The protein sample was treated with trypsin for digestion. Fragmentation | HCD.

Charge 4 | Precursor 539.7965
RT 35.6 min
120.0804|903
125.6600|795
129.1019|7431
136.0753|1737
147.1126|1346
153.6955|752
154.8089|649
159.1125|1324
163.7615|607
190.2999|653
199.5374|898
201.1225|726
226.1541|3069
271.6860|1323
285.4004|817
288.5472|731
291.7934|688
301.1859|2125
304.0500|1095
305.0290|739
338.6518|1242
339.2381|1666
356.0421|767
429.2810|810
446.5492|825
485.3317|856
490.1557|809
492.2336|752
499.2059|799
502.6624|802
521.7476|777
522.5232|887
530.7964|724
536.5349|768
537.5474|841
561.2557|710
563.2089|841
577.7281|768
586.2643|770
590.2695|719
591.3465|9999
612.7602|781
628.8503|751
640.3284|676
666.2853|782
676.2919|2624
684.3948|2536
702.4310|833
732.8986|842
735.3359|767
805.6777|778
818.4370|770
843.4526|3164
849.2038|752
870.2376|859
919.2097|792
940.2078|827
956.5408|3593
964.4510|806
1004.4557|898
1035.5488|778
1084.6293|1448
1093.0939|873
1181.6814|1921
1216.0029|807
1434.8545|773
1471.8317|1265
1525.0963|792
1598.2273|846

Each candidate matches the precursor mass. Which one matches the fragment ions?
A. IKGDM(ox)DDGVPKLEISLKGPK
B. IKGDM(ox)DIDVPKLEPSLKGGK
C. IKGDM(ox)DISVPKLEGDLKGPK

Choice C, IKGDM(ox)DISVPKLEGDLKGPK. Totals of matched b and y ions: 6 for A, 4 for B and 12 for C.

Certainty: 99%
Fragment assignments:
- 591.3465: y11^2+
- 129.1019: y1-18
- 956.5408: y9
- 843.4526: y8
- 226.1541: y2-18
- 676.2919: b6
- 684.3948: y13^2+
- 301.1859: y3
- 1181.6814: y11
- 339.2381: internal PKL
- 1084.6293: y10
- 147.1126: y1
- 271.6860: y5^2+
- 338.6518: b6^2+
- 429.2810: y4
- 640.3284: internal PKLEGD